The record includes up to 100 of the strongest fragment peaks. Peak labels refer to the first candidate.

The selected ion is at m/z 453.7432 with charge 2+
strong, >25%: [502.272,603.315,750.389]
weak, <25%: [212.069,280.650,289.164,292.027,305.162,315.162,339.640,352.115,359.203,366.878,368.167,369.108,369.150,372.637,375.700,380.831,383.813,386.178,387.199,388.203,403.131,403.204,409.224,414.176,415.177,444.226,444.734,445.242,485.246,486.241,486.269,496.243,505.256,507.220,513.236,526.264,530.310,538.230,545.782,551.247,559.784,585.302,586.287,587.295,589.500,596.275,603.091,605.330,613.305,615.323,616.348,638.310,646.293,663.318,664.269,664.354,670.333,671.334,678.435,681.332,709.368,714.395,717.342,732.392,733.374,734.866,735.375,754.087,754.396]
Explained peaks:
289.16  y2
403.20  y3
502.27  y4
603.32  y5
750.39  y6
375.70  y6^2
386.18  y3-17
485.25  y4-17
585.30  y5-18
586.29  y5-17
733.37  y6-17
387.20  b4-18
486.27  b5-18
444.73  prec-18^2
Candidates:
  GVFTVNNR | almost certain
Modified residues: none
Molecular formula: C39H63N13O12
Share of listed intensity explained: 60%
Cleavages seen: 5 of 7
Order taken from the database: G1-V2, N7-R8

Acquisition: Sample organism: Ovis aries. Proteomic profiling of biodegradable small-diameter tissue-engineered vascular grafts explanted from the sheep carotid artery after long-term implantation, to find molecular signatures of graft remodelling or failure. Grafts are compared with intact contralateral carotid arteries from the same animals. Digestion: trypsin. These spectra were measured on timsTOF Pro.